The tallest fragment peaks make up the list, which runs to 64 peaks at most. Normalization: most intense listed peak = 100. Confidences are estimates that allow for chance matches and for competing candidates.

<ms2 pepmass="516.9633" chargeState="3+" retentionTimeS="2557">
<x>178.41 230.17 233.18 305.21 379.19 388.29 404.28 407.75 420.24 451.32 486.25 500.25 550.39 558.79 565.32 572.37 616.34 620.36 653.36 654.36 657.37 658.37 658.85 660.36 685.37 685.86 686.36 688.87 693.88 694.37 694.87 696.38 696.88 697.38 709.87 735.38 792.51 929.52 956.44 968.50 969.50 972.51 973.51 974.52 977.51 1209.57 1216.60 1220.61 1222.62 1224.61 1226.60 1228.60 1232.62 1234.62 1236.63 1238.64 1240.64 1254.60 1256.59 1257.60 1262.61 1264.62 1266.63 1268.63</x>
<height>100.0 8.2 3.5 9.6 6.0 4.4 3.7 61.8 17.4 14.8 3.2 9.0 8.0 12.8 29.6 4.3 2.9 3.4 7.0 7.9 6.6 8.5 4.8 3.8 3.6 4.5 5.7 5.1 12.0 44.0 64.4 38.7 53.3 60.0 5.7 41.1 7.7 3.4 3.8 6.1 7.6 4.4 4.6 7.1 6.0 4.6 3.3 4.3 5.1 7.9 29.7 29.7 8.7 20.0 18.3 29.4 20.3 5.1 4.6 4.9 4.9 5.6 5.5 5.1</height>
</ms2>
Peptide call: (+304.21)-DSLDIEVK(+304.21) plus a sodium ion in place of a proton (+21.982 Da), site not determined
ID confidence: highly likely
Explained peaks:
305.21  tag ion
407.75  y4++
420.24  b1
451.32  y1
550.39  y2
565.32  y7++
620.36  b3
735.38  b4
929.52  y5

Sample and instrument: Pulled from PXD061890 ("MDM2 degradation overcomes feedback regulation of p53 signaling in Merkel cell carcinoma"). Sample from Homo sapiens. Peptides were generated by digestion with trypsin. Peptides were fragmented with HCD and the spectra were recorded on Orbitrap Fusion Lumos.